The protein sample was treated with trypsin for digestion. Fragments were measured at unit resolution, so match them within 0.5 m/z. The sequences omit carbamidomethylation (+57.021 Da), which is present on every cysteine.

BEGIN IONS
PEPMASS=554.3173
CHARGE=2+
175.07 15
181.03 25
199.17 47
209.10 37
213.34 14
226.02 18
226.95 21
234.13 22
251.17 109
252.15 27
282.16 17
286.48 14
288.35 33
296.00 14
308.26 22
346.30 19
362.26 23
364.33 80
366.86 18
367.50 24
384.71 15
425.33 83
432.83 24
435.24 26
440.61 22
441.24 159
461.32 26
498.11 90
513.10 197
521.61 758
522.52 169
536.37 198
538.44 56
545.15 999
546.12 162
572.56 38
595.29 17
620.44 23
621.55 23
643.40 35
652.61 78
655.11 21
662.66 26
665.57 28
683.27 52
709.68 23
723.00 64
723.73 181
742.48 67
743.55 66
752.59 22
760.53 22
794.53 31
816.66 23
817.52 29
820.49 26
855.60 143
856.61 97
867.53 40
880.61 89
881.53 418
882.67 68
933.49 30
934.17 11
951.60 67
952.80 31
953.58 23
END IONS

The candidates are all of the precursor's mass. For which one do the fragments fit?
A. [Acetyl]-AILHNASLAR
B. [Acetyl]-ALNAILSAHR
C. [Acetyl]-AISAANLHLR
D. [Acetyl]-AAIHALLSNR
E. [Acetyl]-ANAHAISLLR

Chosen: C ([Acetyl]-AISAANLHLR). Matching the b and y ions to the spectrum gives 9 for A, 7 for B, 16 for C, 5 for D and 8 for E.

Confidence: 85%
Fragment matches: 545.15 is precursor-H2O^2+ | 881.53 is y8 | 723.73 is y6 | 441.24 is y8^2+ | 498.11 is y9^2+ | 425.33 is y3 | 882.67 is y8 M+1 | 538.44 is y4 | 199.17 is a2 | 209.10 is b2-H2O | 288.35 is y2 | 794.53 is y7 | 933.49 is b9 | 820.49 is b8